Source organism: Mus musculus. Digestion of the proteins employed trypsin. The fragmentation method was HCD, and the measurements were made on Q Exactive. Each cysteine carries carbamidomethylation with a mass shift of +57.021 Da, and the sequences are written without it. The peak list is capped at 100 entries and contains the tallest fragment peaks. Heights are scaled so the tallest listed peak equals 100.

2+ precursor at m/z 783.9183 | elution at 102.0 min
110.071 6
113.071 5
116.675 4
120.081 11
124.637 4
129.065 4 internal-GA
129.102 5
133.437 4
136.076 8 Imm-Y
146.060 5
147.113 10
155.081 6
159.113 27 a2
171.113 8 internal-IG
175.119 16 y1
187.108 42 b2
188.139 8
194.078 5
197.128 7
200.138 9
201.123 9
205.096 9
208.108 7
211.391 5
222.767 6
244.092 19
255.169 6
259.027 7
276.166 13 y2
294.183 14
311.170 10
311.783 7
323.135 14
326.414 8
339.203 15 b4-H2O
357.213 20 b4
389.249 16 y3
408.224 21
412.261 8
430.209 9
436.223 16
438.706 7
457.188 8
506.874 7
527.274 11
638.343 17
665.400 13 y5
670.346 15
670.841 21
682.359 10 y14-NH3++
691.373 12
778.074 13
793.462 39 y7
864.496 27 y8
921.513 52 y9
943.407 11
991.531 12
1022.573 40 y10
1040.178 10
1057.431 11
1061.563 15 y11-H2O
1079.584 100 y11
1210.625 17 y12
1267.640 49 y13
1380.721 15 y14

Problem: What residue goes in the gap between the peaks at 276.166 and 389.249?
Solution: Subtraction gives 113.083, which matches the residue mass of leucine or isoleucine (L/I) (113.084).

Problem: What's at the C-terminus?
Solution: Arginine (R).

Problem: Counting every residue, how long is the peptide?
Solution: Peptide length = 16 residues.

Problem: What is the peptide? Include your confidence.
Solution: SVIGMGTGAGAYILTR [99%]

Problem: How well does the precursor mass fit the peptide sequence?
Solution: -1.0 ppm, based on a calculated m/z of 783.9191.

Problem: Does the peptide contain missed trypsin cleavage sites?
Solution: Zero.

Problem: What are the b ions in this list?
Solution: b2 and b4.